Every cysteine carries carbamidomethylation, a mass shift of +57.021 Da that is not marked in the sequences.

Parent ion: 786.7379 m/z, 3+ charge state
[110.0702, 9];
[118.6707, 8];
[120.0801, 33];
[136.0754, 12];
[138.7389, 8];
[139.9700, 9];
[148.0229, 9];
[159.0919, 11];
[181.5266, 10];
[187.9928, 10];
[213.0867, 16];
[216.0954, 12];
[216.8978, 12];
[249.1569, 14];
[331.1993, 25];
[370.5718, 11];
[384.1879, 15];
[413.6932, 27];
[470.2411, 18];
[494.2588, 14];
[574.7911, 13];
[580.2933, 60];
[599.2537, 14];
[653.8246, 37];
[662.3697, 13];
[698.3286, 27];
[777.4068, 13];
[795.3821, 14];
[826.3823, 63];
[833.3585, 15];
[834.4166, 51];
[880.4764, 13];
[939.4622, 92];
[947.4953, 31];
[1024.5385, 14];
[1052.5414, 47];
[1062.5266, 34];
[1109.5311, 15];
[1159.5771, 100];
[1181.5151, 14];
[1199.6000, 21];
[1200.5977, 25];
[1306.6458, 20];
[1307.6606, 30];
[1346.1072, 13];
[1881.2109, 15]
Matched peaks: {"662.3697": "y6", "834.4166": "y8", "947.4953": "y9", "1062.5266": "y10", "1159.5771": "y11", "580.2933": "y11^2+", "1306.6458": "y12", "653.8246": "y12^2+", "880.4764": "y16^2+", "599.2537": "b5", "698.3286": "b6", "826.3823": "b7", "413.6932": "b7^2+", "939.4622": "b8", "470.2411": "b8^2+", "1052.5414": "b9", "1199.6000": "b10", "213.0867": "internal-PD", "110.0702": "immonium H", "120.0801": "immonium F", "1200.5977": "b10 iso1"}
Interpretation: ADFHQVQIIFPDLGDSSELVK
Confidence in the match: high, 99%
Runners-up: none
Modified residues: none
Precursor mass error: +0.7 ppm
Bonds covered: 10 of 20
Source protein: High density lipoprotein binding protein [Anas platyrhynchos] (HDLBP, A0A0K2U1Z3)
Location: 129-149
Species: Lepeophtheirus salmonis
Observed mass: 2357.192 Da
Order taken from the database: A1-Q5, G14-D15, S16-K21

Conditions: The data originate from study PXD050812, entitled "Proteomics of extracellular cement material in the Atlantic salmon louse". The sample analysed here came from Lepeophtheirus salmonis. The study characterises major vault protein paralogues in the salmon louse and their expression across tissues. A single gel band at about 100 kDa from cement of adult female lice was analysed by proteomics to identify the protein. Sample conditions: material: cement (egg string material); time: adult female; extract: SDS-PAGE gel band at 100 kDa. Digested with trypsin. The instrument in this experiment was Orbitrap Eclipse; ions were fragmented by HCD.